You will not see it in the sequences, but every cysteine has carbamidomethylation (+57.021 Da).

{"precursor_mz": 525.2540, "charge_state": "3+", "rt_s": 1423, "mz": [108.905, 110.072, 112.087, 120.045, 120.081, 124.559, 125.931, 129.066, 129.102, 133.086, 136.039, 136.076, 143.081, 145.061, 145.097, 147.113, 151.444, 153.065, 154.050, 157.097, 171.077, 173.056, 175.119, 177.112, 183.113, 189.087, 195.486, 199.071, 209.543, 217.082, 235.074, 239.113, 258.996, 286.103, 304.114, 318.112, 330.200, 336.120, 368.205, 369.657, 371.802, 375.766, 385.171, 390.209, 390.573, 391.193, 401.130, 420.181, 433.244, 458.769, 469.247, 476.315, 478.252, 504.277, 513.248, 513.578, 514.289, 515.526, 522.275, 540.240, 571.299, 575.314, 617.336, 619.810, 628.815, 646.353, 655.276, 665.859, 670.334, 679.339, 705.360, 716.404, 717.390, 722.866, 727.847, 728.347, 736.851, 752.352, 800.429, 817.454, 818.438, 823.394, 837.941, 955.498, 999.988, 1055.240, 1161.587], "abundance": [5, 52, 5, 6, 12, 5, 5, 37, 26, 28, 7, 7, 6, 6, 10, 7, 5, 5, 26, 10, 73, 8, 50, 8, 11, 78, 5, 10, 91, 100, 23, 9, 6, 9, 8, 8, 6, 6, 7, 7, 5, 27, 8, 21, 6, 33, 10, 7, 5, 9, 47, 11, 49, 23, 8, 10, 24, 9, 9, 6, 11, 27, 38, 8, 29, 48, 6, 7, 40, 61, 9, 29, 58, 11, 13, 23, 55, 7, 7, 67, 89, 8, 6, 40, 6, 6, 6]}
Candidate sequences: {"TDTDSVHTAAALSER": 0.99}
Modifications: none; Chemical formula: C63H104N20O27; Mass error: +1.4 ppm; Matched intensity: 53%; Bonds covered: 12 of 14; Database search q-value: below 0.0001; Residues whose order the peaks leave open: S5-V6, S13-E14
Peak annotations: 175.119 is y1, 391.193 is y3, 504.277 is y4, 575.314 is y5, 646.353 is y6, 717.390 is y7, 818.438 is y8, 955.498 is y9, 478.252 is y9^2, 571.299 is y11^2, 628.815 is y12^2, 679.339 is y13^2, 736.851 is y14^2, 217.082 is b2, 800.429 is y8-H2O, 469.247 is y9-H2O^2, 619.810 is y12-H2O^2, 670.334 is y13-H2O^2, 727.847 is y14-H2O^2, 199.071 is b2-H2O, 369.657 is b7-H2O^2, 420.181 is b8-H2O^2, 189.087 is a2, 143.081 is int. AA, 239.113 is int. HT, 286.103 is int. TDS-H2O, 304.114 is int. TDS, 110.072 is immonium H, 112.087 is immonium R-NH3

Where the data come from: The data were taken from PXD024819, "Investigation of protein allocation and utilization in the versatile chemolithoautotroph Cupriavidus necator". Origin (species): Cupriavidus necator H16. The sample: strain: H16 (DSM 428); genome: GCA_000009285.2; material: whole cells; setting: chemostat steady state; medium: minimal medium, ammonium limitation (fructose carbon source); dilution rate: 0.20 per hour. For digestion, trypsin was used. Acquired on Q Exactive HF with HCD.